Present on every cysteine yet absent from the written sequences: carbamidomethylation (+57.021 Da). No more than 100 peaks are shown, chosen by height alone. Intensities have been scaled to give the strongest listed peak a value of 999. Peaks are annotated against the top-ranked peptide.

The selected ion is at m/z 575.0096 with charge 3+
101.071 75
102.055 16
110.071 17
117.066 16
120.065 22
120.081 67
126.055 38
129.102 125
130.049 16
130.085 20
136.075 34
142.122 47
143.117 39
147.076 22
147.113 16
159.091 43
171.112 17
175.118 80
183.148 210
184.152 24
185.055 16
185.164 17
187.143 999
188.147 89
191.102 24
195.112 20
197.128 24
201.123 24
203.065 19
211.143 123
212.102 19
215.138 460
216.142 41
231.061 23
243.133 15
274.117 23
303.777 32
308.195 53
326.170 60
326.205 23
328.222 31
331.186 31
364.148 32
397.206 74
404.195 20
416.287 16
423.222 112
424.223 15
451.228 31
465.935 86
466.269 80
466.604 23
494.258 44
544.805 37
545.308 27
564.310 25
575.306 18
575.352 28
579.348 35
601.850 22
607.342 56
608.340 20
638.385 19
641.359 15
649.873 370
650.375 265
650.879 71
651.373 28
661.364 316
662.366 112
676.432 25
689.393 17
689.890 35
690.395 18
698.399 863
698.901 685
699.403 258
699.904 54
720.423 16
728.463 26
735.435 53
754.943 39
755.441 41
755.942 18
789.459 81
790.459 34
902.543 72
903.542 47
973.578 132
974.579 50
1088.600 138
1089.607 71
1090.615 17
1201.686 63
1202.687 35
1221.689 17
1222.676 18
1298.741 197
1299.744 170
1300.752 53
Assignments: 175.118 is y1 +R | 451.228 is y3 +FE | 564.310 is y4 +L | 661.364 is y5 +P | 331.186 is y5++ | 789.459 is y6 +K | 902.543 is y7 +L | 973.578 is y8 +A | 1088.600 is y9 +D | 544.805 is y9++ | 1201.686 is y10 +I | 1298.741 is y11 +P | 649.873 is y11++ | 698.399 is y12++ +P | 465.935 is y12+++ | 754.943 is y13++ +L | 215.138 is b2 +TI | 328.222 is b3 +L | 641.359 is y11-NH3++ | 689.393 is y12-H2O++ | 689.890 is y12-NH3++ | 197.128 is b2-H2O | 187.143 is a2 | 183.148 is int(LP-CO) | 195.112 is int(PP) | 211.143 is int(LP) | 308.195 is int(LPP) | 326.170 is int(PID) | 397.206 is int(PIDA) | 423.222 is int(PPID) | 494.258 is int(PPIDA) | 607.342 is int(PPIDAL) | 638.385 is int(PIDALK) | 102.055 is Imm-E | 120.081 is Imm-F | 184.152 is int(LP-CO) isotope | 188.147 is a2 isotope | 216.142 is b2 isotope | 424.223 is int(PPID) isotope | 466.269 is y12+++ isotope | 466.604 is y12+++ 2nd isotope | 545.308 is y9++ isotope | 608.340 is int(PPIDAL) isotope | 650.375 is y11++ isotope | 650.879 is y11++ 2nd isotope | 662.366 is y5 isotope | 690.395 is y12-NH3++ isotope | 698.901 is y12++ isotope | 699.403 is y12++ 2nd isotope | 699.904 is y12++ 3rd isotope | 755.441 is y13++ isotope | 755.942 is y13++ 2nd isotope | 790.459 is y6 isotope | 903.542 is y7 isotope | 974.579 is y8 isotope | 1089.607 is y9 isotope | 1090.615 is y9 2nd isotope | 1202.687 is y10 isotope | 1299.744 is y11 isotope | 1300.752 is y11 2nd isotope
Top candidate: TILPPIDALKPLFER 99%
Mods: none; Elemental formula: C82H135N19O21; Calculated monoisotopic mass: 1722.0080 Da; Precursor error: -0.6 ppm; Share of listed intensity explained: 87%; Cleavages seen: 12 of 14; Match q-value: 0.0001; Protein: alanine transaminase (LOC116300404, A0A6P8ICA3); Stretches of unproven order: T1-I2, F13-E14

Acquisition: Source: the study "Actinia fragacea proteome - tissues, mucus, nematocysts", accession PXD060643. The sample is from Actinia fragacea. Conditions of this sample: extract: SDT buffer protein extract, trypsin digest. Digestion enzyme: trypsin. Fragmentation was carried out by HCD, with Q Exactive HF as the instrument.